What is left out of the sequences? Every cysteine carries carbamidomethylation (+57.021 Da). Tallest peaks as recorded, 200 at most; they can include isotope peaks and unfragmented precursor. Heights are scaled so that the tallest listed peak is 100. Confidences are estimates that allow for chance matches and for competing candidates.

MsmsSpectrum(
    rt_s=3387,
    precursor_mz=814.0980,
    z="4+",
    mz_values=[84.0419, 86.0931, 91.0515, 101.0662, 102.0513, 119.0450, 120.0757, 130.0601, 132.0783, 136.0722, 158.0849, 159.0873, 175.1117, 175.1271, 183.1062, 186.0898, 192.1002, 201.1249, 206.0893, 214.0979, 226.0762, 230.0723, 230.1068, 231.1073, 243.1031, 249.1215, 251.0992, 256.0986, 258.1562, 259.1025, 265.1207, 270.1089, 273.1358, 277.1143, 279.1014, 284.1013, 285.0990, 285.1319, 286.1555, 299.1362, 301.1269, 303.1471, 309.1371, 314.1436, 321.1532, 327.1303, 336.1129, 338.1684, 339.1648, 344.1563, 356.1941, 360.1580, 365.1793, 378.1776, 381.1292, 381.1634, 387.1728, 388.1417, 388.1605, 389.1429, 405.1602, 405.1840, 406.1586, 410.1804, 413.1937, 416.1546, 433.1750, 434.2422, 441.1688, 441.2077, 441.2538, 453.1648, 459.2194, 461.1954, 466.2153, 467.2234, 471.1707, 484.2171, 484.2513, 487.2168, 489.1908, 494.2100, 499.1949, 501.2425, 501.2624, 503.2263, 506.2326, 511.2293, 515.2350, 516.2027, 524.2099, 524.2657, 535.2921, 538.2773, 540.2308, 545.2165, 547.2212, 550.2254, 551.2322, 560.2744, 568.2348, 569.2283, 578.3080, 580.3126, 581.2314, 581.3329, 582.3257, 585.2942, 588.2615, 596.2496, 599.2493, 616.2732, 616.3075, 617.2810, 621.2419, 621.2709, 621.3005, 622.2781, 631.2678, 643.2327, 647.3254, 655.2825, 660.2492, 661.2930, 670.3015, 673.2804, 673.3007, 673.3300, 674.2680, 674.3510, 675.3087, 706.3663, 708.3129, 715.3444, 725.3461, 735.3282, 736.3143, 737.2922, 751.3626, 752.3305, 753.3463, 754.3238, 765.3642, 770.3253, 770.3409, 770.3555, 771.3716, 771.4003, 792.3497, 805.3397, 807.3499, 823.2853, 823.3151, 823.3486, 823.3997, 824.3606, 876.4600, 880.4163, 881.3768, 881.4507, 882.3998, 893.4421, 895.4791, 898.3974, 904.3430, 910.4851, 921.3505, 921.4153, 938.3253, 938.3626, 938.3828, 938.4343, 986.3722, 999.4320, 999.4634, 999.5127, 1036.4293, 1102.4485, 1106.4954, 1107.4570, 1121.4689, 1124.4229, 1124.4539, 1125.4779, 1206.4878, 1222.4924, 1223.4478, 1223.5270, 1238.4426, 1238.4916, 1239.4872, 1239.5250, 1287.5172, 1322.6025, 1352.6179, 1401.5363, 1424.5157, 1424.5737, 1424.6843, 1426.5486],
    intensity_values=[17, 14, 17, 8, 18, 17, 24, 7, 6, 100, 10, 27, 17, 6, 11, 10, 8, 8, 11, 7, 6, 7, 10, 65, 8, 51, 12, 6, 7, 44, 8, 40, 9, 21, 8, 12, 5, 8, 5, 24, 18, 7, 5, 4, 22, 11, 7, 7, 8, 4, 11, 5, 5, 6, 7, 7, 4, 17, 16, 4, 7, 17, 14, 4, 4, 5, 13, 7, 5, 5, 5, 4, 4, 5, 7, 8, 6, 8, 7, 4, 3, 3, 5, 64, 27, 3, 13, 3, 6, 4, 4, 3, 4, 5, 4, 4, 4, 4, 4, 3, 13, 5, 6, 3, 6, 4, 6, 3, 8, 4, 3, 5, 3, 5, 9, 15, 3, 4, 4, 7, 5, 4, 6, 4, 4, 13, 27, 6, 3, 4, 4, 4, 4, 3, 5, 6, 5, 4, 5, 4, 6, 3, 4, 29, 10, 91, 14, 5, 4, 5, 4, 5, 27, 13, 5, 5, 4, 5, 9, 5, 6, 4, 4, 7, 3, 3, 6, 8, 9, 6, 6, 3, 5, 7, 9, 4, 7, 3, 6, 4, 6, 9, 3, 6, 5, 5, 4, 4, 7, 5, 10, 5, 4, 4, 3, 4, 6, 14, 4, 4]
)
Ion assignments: 136.0722: imm Y, 501.2425: y3, 249.1215: a2, 259.1025: b2-18, 270.1089: PGD internal, 673.3007: y5, 321.1532: y2-17, 277.1143: b2, 102.0513: a1, 175.1117: y1, 388.1417: b3-18, 84.0419: imm E-18, 621.2709: WDYR internal, 406.1586: b3, 1424.5737: y22(2+), 506.2326: DYRA internal, 433.1750: PGDY internal, 770.3409: y6, 881.3768: y7-17, 999.4634: y8, 484.2171: y3-17, 898.3974: y7, 338.1684: y2, 336.1129: GDY internal, 753.3463: y6-17, 1106.4954: b8, 378.1776: a3, 416.1546: NWD internal, 616.2732: y4, 441.2077: y7-17(2+), 805.3397: b6, 880.4163: y7-18, 389.1429: b3-18 13C, 752.3305: y6-18, 487.2168: b4-18, 655.2825: y5-18, 622.2781: WDYR internal 13C, 599.2493: y4-17
Candidates:
#1 EFEVWNWDYRADDSDYYTQPGDYYR: 0.90
Modifications: none | Calculated mass: 3252.3373 Da | Share of listed intensity explained: 33% | Bond coverage: 12 of 24 | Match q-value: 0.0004 | Source protein: Catalase (katA, P77872) | Location: 410-434 | Stretches of unproven order: E1-F2, V4-N6, W7-D8, Y9-Y17

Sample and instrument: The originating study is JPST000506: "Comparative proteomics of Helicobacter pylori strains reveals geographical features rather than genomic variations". Experimental condition: organism: Helicobacter pylori. Protease for the digest: trypsin.